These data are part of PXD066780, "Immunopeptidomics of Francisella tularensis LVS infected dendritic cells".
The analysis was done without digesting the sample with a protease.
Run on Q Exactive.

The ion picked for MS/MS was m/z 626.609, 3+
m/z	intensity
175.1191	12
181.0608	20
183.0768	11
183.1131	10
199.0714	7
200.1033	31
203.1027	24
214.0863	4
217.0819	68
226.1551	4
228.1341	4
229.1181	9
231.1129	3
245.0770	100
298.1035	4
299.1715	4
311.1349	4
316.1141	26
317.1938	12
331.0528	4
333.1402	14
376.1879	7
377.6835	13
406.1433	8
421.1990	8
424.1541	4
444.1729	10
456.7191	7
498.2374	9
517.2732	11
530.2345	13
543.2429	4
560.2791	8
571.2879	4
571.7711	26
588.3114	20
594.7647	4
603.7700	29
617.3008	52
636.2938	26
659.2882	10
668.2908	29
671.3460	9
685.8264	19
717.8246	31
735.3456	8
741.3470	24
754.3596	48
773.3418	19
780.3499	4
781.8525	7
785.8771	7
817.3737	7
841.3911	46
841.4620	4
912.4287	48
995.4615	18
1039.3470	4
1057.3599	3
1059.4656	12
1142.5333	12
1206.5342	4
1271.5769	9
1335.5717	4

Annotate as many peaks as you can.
{"175.1191": "y_1 +R", "317.1938": "y_3 +AA", "560.2791": "y_5 +NE", "617.3008": "y_6 +G", "754.3596": "y_7 +H", "377.6835": "y_7^2", "841.3911": "y_8 +S", "421.1990": "y_8^2", "912.4287": "y_9 +A", "456.7191": "y_9^2", "1059.4656": "y_10 +M[Oxidation]", "530.2345": "y_10^2", "1206.5342": "y_11 +F", "603.7700": "y_11^2", "1335.5717": "y_12 +E", "668.2908": "y_12^2", "717.8246": "y_13^2 +V", "781.8525": "y_14^2 +Q", "817.3737": "y_15^2 +A", "245.0770": "b_2 +DE", "316.1141": "b_3 +A", "444.1729": "b_4 +Q", "543.2429": "b_5 +V", "995.4615": "y_10-CH4SO", "498.2374": "y_10-CH4SO^2", "1142.5333": "y_11-CH4SO", "571.7711": "y_11-CH4SO^2", "594.7647": "y_11-H2O^2", "1271.5769": "y_12-CH4SO", "636.2938": "y_12-CH4SO^2", "659.2882": "y_12-H2O^2", "685.8264": "y_13-CH4SO^2", "773.3418": "y_14-NH3^2", "298.1035": "b_3-H2O", "217.0819": "a_2", "200.1033": "int(AQ)", "228.1341": "int(QV)", "229.1181": "int(VE)", "299.1715": "int(AQV)", "376.1879": "int(VEF)", "406.1433": "int(EFM[Oxidation]-H2O)", "424.1541": "int(EFM[Oxidation])"}

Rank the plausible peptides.
DEAQVEFM[Oxidation]ASHGNEAAR, 0.99

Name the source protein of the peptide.
ArfGAP with dual PH domains 1 (Adap1, E9PY16, Mus musculus), residues 66 to 82.

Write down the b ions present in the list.
b2, b3, b4 and b5.